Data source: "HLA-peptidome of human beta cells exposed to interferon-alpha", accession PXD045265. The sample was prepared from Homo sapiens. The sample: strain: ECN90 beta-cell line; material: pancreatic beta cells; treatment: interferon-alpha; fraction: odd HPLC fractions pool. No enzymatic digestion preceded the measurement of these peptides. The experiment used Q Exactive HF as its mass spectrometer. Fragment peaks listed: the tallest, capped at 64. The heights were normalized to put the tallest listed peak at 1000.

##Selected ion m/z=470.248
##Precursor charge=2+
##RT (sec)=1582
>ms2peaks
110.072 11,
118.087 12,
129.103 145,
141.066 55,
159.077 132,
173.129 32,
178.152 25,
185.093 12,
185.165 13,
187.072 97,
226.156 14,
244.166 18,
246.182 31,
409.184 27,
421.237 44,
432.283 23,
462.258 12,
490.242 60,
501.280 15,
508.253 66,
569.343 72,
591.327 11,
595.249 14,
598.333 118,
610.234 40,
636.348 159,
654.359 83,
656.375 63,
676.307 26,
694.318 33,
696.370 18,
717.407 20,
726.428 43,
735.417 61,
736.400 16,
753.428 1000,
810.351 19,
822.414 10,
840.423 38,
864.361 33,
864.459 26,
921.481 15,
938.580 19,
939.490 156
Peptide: GEPSHSVKV (confidence 0.99)
Modifications: none
Chemical formula: C40H66N12O14
Backbone bonds with an ion: 7 of 8
Species: Homo sapiens
Precursor neutral mass: 938.481 Da
Stretches of unproven order: G1-E2
Peak assignments: immonium H = 110.072, y1 = 118.087, a2 = 159.077, internal-PS = 185.093, b2 = 187.072, y2 = 246.182, internal-PSHS = 409.184, y4 = 432.283, internal-PSHSV = 508.253, y5 = 569.343, b6 = 595.249, internal-PSHSVK = 636.348, y6 = 656.375, b7-H2O = 676.307, b7 = 694.318, y7-H2O = 735.417, y7-NH3 = 736.400, y7 = 753.428, b8 = 822.414, y8-H2O = 864.459, parent = 939.490